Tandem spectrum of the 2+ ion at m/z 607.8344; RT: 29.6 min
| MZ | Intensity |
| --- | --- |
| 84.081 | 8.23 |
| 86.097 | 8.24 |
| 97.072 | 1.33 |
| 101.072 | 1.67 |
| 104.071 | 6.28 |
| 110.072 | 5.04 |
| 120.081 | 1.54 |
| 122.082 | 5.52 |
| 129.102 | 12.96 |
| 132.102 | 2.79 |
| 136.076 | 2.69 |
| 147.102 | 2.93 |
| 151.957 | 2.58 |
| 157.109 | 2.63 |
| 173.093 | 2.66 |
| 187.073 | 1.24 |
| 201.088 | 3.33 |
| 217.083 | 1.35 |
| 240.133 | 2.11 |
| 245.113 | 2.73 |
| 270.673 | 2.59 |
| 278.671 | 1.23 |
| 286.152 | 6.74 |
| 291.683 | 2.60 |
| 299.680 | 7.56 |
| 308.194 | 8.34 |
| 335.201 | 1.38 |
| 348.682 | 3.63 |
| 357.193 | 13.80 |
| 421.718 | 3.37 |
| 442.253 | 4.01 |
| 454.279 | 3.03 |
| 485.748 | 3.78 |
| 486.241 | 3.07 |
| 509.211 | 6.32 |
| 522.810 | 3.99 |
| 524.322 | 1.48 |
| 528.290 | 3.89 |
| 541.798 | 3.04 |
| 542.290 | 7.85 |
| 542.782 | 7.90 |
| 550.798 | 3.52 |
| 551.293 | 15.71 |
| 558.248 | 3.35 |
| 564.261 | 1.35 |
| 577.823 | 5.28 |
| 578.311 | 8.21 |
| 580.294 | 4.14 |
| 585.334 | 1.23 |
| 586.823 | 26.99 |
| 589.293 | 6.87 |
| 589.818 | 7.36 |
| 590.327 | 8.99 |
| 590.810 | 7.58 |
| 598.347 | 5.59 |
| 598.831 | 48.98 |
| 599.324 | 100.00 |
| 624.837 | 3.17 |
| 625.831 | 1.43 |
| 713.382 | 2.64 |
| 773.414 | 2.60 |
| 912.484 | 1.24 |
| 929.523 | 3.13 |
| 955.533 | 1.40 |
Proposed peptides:
#1 RERRDEQIL - firm
PTMs: none | Error: +1.2 ppm | Matched intensity: 51% | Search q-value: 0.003 | Precursor neutral mass: 1213.654 Da | Order not fixed by the main ion series: R1-E2
Ion assignments:
- 86.097: Imm-L/I
- 101.072: Imm-Q
- 132.102: y1
- 286.152: b2
- 299.680: b4^2
- 348.682: b5-17^2
- 357.193: b5^2
- 421.718: b6^2
- 442.253: b3
- 485.748: b7^2
- 542.290: b8^2
- 598.347: b4
- 598.831: parent-18^2
- 599.324: parent-17^2
- 713.382: b5
- 773.414: y6
- 912.484: y7-17
- 929.523: y7

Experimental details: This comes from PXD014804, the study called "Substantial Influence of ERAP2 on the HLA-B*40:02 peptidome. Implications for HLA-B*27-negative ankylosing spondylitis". The material is from Homo sapiens. Sample conditions: strain: HMy2.C1R transfected with HLA-B*40:02; material: B lymphoblastoid cells; extract: HLA class I-bound peptides (W6/32 immunoaffinity, acid elution). No protease step here; the peptides were measured undigested. Instrument and fragmentation method: Q Exactive, HCD.